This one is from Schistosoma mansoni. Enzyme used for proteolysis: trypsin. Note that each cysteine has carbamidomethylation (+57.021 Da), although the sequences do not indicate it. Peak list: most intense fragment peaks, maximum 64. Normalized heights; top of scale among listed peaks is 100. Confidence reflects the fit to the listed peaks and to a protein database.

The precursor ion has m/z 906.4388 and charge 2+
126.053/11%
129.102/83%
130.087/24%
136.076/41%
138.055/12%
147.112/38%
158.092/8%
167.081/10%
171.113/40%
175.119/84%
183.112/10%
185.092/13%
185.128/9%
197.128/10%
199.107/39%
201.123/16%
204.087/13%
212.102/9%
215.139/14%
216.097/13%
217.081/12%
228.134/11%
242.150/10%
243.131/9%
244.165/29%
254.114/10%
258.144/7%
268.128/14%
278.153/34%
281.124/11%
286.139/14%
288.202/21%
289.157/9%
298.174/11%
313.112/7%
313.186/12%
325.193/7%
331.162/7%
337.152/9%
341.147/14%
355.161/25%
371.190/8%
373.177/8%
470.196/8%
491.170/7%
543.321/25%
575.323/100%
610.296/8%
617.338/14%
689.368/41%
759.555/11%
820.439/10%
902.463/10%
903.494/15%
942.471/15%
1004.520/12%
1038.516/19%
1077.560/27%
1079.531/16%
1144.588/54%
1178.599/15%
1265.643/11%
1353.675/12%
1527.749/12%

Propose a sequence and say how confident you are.
TPSSSSSTSSTINPSIMK - 0.99

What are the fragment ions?
  575.323 y(5)
  129.102 y(1)-H2O
  689.368 y(6)
  171.113 a(2)
  199.107 b(2)
  147.112 y(1)
  278.153 y(2)
  1077.560 y(10)
  355.161 b(4)-H2O
  130.087 y(1)-NH3
  903.494 y(8)
  1178.599 y(11)
  286.139 b(3)
  268.128 b(3)-H2O
  298.174 internal PSI
  1265.643 y(12)
  258.144 a(3)

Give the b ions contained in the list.
b2 and b3.

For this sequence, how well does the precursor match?
With a calculated m/z of 906.4382, the error comes to +0.7 ppm.